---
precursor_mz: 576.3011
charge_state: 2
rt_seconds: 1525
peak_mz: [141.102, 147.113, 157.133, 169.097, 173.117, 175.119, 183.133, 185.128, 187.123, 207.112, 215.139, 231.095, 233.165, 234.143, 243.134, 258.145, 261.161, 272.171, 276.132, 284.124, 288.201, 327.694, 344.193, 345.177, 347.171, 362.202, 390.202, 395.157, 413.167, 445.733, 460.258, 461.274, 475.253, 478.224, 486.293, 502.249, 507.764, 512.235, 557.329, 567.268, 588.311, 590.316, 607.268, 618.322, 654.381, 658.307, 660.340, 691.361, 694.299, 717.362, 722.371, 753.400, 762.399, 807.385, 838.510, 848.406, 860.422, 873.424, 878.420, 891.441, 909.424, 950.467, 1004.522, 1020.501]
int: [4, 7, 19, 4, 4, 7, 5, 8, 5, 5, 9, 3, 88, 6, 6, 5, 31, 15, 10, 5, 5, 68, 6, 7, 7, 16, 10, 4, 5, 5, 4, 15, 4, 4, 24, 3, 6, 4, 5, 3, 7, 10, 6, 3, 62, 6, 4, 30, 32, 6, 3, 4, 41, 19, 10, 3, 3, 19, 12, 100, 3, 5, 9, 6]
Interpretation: FLEATEVQSK
Confidence: firm, 99%
Mods: none
Precursor error: +0.6 ppm
Residues whose order the peaks leave open: none
Peak labels: 147.113 [y1] | 215.139 [internal LE-CO] | 231.095 [internal TE] | 233.165 [a2] | 234.143 [y2] | 243.134 [internal LE] | 261.161 [b2] | 344.193 [y3-H2O] | 345.177 [y3-NH3] | 362.202 [y3] | 390.202 [b3] | 461.274 [y4] | 590.316 [y5] | 691.361 [y6] | 762.399 [y7] | 873.424 [y8-H2O] | 891.441 [y8] | 1004.522 [y9]

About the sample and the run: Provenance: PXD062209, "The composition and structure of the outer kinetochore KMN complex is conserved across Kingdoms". The sample originates from Arabidopsis thaliana. Sample details: material: cell suspension culture; extract: GSrhino affinity purification, on-bead digest. enzyme=trypsin. MS instrument: Q Exactive.